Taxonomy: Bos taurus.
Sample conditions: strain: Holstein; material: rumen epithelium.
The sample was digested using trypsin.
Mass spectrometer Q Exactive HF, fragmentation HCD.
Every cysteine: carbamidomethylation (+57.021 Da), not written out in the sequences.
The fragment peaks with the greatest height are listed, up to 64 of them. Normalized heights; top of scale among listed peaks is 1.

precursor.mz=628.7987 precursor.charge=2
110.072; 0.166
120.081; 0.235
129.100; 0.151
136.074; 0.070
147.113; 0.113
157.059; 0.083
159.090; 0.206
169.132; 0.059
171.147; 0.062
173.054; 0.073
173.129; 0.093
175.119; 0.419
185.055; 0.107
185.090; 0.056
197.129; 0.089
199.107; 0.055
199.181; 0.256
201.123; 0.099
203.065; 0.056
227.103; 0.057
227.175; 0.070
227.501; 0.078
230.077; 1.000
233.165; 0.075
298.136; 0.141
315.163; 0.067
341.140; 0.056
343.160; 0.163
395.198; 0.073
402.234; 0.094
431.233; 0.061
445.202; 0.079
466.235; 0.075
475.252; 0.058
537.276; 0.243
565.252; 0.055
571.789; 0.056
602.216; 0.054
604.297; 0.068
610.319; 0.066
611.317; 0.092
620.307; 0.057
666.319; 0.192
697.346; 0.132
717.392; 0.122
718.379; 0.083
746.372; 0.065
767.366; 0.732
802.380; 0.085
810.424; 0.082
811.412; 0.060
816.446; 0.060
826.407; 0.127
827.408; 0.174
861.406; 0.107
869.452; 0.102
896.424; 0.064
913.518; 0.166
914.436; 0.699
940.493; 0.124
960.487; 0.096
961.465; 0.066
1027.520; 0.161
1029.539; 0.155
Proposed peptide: NN(deam)LFTEAAGYR (50%); alternatively N(deam)NLFTEAAGYR (45%)
Measured neutral mass: 1255.583 Da
Fragment matches under the best match: 175.119 y1, 395.198 y3, 466.235 y4, 537.276 y5, 666.319 y6, 767.366 y7, 914.436 y8, 1027.520 y9, 230.077 b2, 343.160 b3, 896.424 y8-H2O, 315.163 a3, 120.081 imm(F), 136.074 imm(Y)